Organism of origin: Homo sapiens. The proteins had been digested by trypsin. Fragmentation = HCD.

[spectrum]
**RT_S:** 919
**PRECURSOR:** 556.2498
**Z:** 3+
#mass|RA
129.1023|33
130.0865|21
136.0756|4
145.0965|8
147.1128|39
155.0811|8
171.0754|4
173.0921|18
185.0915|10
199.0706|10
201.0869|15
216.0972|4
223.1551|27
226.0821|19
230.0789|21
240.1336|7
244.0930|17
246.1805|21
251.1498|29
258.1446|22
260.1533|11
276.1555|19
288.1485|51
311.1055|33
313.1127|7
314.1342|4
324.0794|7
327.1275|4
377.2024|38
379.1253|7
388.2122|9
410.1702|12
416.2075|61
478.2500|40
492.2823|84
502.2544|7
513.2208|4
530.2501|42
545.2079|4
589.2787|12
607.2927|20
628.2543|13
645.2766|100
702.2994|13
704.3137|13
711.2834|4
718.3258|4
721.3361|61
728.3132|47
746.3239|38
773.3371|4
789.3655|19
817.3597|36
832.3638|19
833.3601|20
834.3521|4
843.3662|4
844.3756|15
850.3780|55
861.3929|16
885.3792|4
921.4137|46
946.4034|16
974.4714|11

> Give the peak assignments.
129.1023,y1-H2O
130.0865,y1-NH3
145.0965,internal TA-CO
147.1128,y1
155.0811,internal TA-H2O
173.0921,internal TA
201.0869,internal AE
216.0972,internal EN-CO
226.0821,internal EN-H2O
230.0789,internal ND
244.0930,internal EN
258.1446,y2-H2O
260.1533,a2
276.1555,y2
288.1485,b2
314.1342,b5-H2O^2+
377.2024,y3
388.2122,a3
416.2075,b3
478.2500,y4
502.2544,a4
513.2208,b4-NH3
530.2501,b4
589.2787,y5-H2O
607.2927,y5
628.2543,b5-NH3
645.2766,b5
704.3137,y6-NH3
718.3258,a6
721.3361,y6
728.3132,b6-H2O
746.3239,b6
789.3655,a7
817.3597,b7
832.3638,y7-H2O
833.3601,y7-H2O isotope
850.3780,y7
921.4137,y8
946.4034,b8

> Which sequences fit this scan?
RMQNDTAENETTEK, probability 0.99

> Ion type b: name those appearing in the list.
b2, b3, b4, b5, b6, b7 and b8.

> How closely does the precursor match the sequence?
Taking 556.2494 as the calculated m/z, the error equals +0.7 ppm.

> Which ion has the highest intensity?
The signal at m/z 645.2766 corresponds to b5, namely the first 5 residues (RMQND), charge 1+.